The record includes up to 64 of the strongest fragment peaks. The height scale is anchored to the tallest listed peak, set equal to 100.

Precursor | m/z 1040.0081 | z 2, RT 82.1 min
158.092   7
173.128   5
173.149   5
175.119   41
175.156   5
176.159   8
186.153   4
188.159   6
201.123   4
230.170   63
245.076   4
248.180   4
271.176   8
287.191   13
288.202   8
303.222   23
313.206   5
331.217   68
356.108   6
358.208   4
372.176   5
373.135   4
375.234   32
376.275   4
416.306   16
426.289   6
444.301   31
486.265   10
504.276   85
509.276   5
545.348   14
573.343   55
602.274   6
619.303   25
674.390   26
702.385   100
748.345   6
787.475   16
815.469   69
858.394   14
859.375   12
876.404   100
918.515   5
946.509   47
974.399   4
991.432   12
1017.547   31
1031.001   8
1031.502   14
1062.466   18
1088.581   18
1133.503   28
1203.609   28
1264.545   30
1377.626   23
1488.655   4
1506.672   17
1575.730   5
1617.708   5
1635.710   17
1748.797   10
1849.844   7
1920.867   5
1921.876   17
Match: (+229.16)-TIEEIMAADQEDESLR (confident, 99%)
Modified residues: a TMT 6/10/11-plex tag on the N-terminus | Molecular formula: C83[13C]4H144N21[15N]O34S | Theoretical neutral mass: 2078.0041 Da | Precursor mass error: -1.2 ppm | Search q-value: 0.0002 | Protein's organism: Drosophila melanogaster | Observed mass: 2078.002 Da | Stretches of unproven order: none
Marked peaks:
  702.385 b4
  876.404 y7
  504.276 y4
  815.469 b5
  331.217 b1
  230.170 tag ion
  573.343 b3
  946.509 b6
  175.119 y1
  375.234 y3
  444.301 b2
  1017.547 b7
  1264.545 y11
  1203.609 b9
  1133.503 y10
  674.390 a4
  619.303 y5
  1377.626 y12
  303.222 a1
  1088.581 b8
  1062.466 y9
  1506.672 y13
  1635.710 y14
  416.306 a2
  787.475 a5
  545.348 a3
  1031.502 precursor-NH3^2
  858.394 y7-H2O
  859.375 y7-NH3
  991.432 y8
  1748.797 y15
  486.265 y4-H2O
  1031.001 precursor-H2O^2
  288.202 y2
  271.176 y2-NH3
  158.092 y1-NH3
  748.345 y6
  426.289 b2-H2O
  602.274 y5-NH3
  173.128 internal SL-CO
  372.176 internal IEE
  1575.730 b12
  1617.708 y14-H2O
  918.515 a6
  245.076 internal ED
  974.399 y8-NH3
  373.135 internal DQE
  358.208 y3-NH3
  1488.655 y13-H2O
  201.123 internal SL

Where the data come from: The sample under study is from Drosophila melanogaster. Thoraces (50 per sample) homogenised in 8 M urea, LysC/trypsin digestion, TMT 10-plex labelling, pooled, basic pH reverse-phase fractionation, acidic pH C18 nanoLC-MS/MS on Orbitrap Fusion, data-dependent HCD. Sample conditions: run type: fraction series; strain: w1118; material: thorax (skeletal muscle), male; mixed conditions: age 1 week and 8 weeks; fraction: 2. The protease here was trypsin. Instrument: Orbitrap Fusion, HCD.